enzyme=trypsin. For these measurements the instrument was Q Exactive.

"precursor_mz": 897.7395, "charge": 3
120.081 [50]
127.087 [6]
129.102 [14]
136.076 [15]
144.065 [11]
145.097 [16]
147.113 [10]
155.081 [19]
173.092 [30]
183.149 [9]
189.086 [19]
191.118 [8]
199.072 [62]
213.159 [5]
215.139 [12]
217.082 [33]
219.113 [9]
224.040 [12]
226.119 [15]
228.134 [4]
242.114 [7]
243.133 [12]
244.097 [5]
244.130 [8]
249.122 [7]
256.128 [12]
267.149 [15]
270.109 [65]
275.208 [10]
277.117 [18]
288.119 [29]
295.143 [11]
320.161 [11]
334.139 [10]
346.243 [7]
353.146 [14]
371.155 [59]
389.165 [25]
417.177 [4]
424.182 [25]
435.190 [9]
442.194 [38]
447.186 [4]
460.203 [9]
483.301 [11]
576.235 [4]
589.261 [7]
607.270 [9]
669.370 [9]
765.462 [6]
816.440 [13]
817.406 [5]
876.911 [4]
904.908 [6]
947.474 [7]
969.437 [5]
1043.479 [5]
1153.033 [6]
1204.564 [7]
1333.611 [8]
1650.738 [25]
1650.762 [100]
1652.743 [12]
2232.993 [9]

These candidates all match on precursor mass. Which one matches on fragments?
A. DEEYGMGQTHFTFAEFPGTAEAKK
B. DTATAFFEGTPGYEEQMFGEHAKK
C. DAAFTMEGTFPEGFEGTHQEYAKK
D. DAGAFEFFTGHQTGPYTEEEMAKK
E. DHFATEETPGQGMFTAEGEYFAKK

Answer: B
Matching the b and y ions to the spectrum gives 3 for A, 17 for B, 3 for C, 4 for D and 4 for E.

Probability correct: 0.99
Peak identities: 120.08 is Imm-F; 127.09 is internal PG-CO; 129.10 is y1-H2O; 136.08 is Imm-Y; 145.10 is internal TA-CO; 147.11 is y1; 155.08 is internal PG; 173.09 is internal TA; 189.09 is a2; 191.12 is internal AF-CO; 199.07 is b2-H2O; 217.08 is b2; 219.11 is internal AF; 226.12 is internal ATA-H2O; 244.13 is internal ATA; 249.12 is internal FE-CO; 256.13 is internal GTP; 267.15 is internal FF-CO; 270.11 is b3-H2O; 275.21 is y2; 277.12 is internal FE; 288.12 is b3; 295.14 is internal FF; 320.16 is internal TAF; 334.14 is internal FEG; 346.24 is y3; 371.16 is b4-H2O; 389.17 is b4; 424.18 is internal FFE; 435.19 is internal FEGT; 442.19 is b5-H2O; 447.19 is internal PGYE; 460.20 is b5; 483.30 is y4; 589.26 is b6-H2O; 607.27 is b6; 669.37 is y6; 816.44 is y7; 904.91 is y16^2+; 947.47 is y8; 969.44 is y17^2+; 1204.56 is y10; 1333.61 is y11; 1650.76 is y14